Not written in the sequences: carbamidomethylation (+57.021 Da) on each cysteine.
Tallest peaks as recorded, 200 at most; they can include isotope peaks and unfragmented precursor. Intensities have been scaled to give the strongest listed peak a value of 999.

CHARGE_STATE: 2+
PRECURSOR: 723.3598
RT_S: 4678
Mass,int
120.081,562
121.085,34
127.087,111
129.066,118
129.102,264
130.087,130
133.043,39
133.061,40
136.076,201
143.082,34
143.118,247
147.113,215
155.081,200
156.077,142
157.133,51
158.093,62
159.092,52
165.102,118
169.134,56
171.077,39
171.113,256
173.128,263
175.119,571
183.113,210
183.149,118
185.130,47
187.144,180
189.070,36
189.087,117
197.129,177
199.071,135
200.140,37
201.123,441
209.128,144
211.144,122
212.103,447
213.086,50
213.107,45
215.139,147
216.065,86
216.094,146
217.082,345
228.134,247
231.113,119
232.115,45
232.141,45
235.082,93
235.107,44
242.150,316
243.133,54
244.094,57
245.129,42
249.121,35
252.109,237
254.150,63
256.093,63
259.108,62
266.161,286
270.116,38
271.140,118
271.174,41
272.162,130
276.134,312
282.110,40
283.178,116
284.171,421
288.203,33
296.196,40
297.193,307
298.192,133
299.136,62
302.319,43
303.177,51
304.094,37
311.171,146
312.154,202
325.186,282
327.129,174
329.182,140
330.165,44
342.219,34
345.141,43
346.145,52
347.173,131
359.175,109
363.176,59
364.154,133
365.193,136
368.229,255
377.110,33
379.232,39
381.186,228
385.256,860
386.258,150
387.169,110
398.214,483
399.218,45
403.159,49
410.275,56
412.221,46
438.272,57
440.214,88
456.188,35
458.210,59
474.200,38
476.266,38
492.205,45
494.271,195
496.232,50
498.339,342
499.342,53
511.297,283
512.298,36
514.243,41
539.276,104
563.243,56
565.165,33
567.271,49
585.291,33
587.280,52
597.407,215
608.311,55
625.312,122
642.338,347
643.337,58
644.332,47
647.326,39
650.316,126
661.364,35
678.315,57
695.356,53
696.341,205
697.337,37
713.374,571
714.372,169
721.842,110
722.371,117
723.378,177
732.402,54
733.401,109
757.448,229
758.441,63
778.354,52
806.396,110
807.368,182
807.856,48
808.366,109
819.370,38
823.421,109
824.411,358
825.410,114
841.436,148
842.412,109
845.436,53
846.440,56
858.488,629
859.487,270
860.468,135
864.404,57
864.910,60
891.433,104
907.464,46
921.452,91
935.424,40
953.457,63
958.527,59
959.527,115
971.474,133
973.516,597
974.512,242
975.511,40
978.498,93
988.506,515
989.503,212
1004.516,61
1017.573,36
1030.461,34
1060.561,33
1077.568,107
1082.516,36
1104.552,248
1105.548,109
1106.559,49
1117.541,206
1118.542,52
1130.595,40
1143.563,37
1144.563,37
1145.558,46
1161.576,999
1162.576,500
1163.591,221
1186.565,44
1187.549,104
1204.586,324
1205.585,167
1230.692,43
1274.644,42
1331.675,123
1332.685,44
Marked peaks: 147.113 y1 +K; 284.171 y2 +H; 398.214 y3 +N; 511.297 y4 +L; 642.338 y5 +M; 713.374 y6 +A; 841.436 y7 +Q; 988.506 y8 +F; 1117.541 y9 +E; 1204.586 y10 +S; 129.066 b2 +GA; 242.150 b3 +L; 329.182 b4 +S; 935.424 b9; 650.316 b12++ +LNH; 129.102 y1-H2O; 130.087 y1-NH3; 266.161 y2-H2O; 381.186 y3-NH3; 494.271 y4-NH3; 625.312 y5-NH3; 696.341 y6-NH3; 824.411 y7-NH3; 971.474 y8-NH3; 1186.565 y10-H2O; 1187.549 y10-NH3; 311.171 b4-H2O; 440.214 b5-H2O; 587.280 b6-H2O; 254.150 int(ALS-H2O); 272.162 int(ALS); 312.154 int(LSE-H2O); 330.165 int(LSE); 347.173 int(FQA); 359.175 int(MLN); 365.193 int(LNH); 492.205 int(SEFQ); 496.232 int(MLNH); 120.081 immonium F; 121.085 immonium F M+1; 399.218 y3 M+1; 512.298 y4 M+1; 643.337 y5 M+1; 714.372 y6 M+1; 825.410 y7-NH3 M+1; 989.503 y8 M+1; 1118.542 y9 M+1; 1205.585 y10 M+1
Candidate peptides:
1. GALSEFQAMLNHK | good, 90%
Elemental formula: C63H100N18O19S
Monoisotopic mass: 1444.7133 Da
Error: -5.7 ppm
Matched intensity: 32%
Bond coverage: 11 of 12
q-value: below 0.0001
Protein match: TRPM8 channel-associated factor 2 (Tcaf2, Q921K8)
Residues: 417-429
Probable second peptide in the scan: LGIGMDTCVIPLR, charge 2, m/z 722.89; its peaks: 171.113 b2; 175.119 y1; 288.203 y2; 385.256 y3; 498.339 y4; 597.407 y5; 858.488 y7; 973.516 y8; 1104.552 y9; 1161.576 y10; 1331.675 y12

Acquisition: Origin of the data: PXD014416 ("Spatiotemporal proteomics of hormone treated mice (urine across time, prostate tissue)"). Origin (species): Mus musculus. Recorded for this sample: material: prostate; treatment: untreated; time: 8 weeks. Digestion enzyme: trypsin. Spectra were acquired by HCD fragmentation; the instrument was Q Exactive.